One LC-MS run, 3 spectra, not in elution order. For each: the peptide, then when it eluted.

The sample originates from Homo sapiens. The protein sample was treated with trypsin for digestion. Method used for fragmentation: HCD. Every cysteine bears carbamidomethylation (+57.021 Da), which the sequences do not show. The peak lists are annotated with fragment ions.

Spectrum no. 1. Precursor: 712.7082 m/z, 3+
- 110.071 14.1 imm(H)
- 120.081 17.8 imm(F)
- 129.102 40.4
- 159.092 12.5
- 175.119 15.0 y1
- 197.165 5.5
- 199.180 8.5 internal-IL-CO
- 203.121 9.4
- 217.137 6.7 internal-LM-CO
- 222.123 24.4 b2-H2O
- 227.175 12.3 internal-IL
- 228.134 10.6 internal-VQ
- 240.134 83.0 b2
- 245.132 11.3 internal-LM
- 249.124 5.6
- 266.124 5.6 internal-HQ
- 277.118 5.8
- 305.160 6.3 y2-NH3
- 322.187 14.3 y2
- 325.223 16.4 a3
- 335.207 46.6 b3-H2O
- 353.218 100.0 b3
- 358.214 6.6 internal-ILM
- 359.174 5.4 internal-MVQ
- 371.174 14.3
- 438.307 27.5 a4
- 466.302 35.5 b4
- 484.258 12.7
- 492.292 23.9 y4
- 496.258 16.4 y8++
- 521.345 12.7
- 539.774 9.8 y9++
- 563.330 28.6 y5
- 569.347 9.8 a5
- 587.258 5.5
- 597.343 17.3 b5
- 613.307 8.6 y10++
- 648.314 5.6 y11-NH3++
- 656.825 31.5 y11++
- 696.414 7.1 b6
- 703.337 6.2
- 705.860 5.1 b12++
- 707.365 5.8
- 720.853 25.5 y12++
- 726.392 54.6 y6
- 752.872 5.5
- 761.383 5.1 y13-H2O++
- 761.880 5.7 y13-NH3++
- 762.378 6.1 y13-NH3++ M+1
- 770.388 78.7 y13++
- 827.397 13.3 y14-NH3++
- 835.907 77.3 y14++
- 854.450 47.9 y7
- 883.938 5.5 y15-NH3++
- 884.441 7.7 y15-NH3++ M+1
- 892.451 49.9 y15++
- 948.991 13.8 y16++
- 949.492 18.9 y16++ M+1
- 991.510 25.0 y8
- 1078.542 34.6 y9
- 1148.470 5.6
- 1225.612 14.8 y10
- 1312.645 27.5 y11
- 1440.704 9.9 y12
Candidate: [Gln->pyro-Glu]-QKILMVQSFSHQYAGIFR (prob. 99%)
RT (min): 49.4

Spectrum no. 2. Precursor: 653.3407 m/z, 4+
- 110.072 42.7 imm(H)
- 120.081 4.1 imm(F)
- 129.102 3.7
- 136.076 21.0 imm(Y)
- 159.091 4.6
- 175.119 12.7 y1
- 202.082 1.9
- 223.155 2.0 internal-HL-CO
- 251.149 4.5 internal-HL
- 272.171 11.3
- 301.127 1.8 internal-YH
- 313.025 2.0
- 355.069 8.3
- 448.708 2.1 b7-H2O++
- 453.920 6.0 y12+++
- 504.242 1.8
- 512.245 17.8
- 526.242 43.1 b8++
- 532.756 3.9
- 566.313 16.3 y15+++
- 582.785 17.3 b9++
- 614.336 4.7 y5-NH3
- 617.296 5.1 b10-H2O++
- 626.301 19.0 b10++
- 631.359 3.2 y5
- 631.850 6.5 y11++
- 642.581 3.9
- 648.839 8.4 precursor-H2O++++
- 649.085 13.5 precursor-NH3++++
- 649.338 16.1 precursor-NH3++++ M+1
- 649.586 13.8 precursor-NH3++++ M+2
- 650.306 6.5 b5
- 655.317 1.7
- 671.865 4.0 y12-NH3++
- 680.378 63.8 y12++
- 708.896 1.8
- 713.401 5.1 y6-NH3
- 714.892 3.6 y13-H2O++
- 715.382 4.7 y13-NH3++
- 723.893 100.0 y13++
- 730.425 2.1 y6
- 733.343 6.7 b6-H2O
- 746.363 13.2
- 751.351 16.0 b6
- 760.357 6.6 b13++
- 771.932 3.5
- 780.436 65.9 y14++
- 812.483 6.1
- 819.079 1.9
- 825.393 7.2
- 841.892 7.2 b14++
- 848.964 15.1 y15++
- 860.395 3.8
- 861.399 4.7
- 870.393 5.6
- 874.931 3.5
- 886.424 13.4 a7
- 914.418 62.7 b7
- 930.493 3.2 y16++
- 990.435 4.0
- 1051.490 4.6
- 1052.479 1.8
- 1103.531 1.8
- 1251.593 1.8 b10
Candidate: RNFTMTYHLSPGNYVVVAQTRR (prob. 99%)
RT (min): 39.0

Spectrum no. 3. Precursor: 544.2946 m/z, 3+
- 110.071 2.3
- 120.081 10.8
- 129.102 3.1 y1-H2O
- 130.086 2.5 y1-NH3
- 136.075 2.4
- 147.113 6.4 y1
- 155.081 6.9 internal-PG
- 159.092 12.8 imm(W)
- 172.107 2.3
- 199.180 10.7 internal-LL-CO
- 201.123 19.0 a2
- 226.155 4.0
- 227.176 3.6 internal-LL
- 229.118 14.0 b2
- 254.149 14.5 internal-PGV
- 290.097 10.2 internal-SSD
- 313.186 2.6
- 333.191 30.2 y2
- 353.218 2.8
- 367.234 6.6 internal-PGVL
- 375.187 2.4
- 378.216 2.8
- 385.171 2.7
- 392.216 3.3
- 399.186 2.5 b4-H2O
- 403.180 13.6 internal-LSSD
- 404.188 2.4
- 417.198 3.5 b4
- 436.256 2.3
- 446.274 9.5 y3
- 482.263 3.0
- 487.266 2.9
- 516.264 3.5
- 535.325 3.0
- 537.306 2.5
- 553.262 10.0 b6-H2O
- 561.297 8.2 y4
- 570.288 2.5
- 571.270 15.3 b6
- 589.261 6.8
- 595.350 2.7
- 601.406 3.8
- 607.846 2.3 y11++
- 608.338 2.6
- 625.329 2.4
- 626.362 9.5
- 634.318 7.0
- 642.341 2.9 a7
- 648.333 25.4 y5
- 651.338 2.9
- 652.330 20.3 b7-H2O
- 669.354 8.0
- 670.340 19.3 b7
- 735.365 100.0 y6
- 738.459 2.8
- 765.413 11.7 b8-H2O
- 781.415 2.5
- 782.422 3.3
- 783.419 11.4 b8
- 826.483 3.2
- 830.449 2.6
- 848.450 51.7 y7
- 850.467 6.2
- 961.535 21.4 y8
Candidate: VQ[Deamidated]TSPGVLLSSDLWK (prob. 99%)
RT (min): 49.4